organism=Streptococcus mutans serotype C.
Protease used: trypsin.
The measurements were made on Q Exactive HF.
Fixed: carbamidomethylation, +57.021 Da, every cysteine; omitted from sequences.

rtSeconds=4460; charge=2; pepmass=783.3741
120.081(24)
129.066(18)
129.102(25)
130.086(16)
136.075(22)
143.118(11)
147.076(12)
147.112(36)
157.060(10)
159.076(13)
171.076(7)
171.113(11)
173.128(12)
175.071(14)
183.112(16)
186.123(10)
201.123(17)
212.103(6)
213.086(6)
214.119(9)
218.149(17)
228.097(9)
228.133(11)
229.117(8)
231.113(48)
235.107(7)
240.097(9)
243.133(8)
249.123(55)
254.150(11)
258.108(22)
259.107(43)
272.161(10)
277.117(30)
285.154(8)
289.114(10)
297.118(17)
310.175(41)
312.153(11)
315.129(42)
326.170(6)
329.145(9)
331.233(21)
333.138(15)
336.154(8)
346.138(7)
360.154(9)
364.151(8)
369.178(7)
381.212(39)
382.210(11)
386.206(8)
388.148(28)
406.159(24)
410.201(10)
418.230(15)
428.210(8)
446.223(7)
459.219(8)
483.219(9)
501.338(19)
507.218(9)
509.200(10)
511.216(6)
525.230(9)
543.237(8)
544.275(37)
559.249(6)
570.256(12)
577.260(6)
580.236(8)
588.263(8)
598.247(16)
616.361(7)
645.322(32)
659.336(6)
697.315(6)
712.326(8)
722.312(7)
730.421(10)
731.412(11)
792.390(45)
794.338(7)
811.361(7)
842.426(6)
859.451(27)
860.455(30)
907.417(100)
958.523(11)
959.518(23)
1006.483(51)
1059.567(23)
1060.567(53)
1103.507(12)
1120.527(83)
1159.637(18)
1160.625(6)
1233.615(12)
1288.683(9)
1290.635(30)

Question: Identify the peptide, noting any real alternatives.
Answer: SSTGLNVDFTYAYK
Reliability: 0.99

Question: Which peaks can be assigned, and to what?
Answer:
  907.417 y7+
  1120.527 y9+
  249.123 int(FT)
  1006.483 y8+
  231.113 int(FT-H2O)
  792.390 y6+
  315.129 b4-H2O+
  310.175 y2+
  381.212 y3+
  544.275 y4+
  147.112 y1+
  645.322 y5+
  1290.635 y11+
  129.102 y1-H2O+
  120.081 immonium F
  258.108 b3-H2O+
  136.075 immonium Y
  130.086 y1-NH3+
  333.138 b4+
  418.230 a5+
  175.071 b2+
  159.076 int(TG)
  1233.615 y10+
  147.076 a2+
  1103.507 y9-NH3+
  171.113 int(GL)
  143.118 int(GL-CO)
  228.133 int(LN)
  254.150 int(TGL-H2O)
  186.123 int(NV-CO)
  157.060 b2-H2O+
  272.161 int(TGL)
  483.219 int(FTYA)
  214.119 int(NV)
  329.145 int(NVD)
  428.210 b5-H2O+
  364.151 int(DFT)
  543.237 b6-NH3+
  386.206 int(TGLN)
  285.154 int(GLN)
  336.154 int(TYA)
  235.107 int(YA)
  346.138 int(DFT-H2O)
  446.223 b5+
  659.336 b7+
Probably mixed in: EFEVTVENDGIIAK (2+, m/z 782.40): y2+ 218.149, b2+ 277.117, y3+ 331.233, b3+ 406.159, y5+ 501.338, y6+ 616.361, y8+ 859.451, y9+ 958.523, y10+ 1059.567